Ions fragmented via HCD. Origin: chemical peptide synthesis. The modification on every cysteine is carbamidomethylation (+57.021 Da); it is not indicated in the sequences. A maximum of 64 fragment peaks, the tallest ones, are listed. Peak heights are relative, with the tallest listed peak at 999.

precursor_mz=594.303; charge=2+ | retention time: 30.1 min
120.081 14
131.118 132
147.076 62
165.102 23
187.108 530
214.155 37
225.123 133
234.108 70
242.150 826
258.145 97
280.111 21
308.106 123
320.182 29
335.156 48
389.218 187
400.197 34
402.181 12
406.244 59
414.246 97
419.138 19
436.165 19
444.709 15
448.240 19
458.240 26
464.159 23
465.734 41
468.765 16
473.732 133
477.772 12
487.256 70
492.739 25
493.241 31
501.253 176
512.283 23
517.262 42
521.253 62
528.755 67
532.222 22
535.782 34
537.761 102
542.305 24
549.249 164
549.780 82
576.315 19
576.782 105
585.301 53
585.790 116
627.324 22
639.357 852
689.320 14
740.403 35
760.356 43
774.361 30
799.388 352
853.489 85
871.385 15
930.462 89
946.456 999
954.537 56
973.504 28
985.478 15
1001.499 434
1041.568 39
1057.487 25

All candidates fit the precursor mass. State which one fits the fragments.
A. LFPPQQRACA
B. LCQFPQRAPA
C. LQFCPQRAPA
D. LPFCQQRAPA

The answer is C. Ion types: b and y; matched: 2 for A, 15 for B, 20 for C and 11 for D.

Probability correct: 99%
Ions assigned:
120.08 imm(F)
187.11 y_2
214.16 a_2
225.12 b_2-NH3
242.15 b_2
258.15 y_3
280.11 internal-FC-CO
308.11 internal-FC
320.18 y_6 2+
389.22 b_3
400.20 y_7 2+
414.25 y_4
436.17 internal-QFC
465.73 b_7 2+
473.73 y_8 2+
492.74 b_8-NH3 2+
493.24 b_8-NH3 2+ M+1
501.25 b_8 2+
521.25 a_4
532.22 b_4-NH3
537.76 y_9 2+
542.31 y_5
549.25 b_4
549.78 b_9 2+
585.30 precursor-H2O 2+
585.79 precursor-NH3 2+
639.36 y_6
774.36 b_6
799.39 y_7
930.46 b_7
946.46 y_8
973.50 a_8
1001.50 b_8
1057.49 y_9-NH3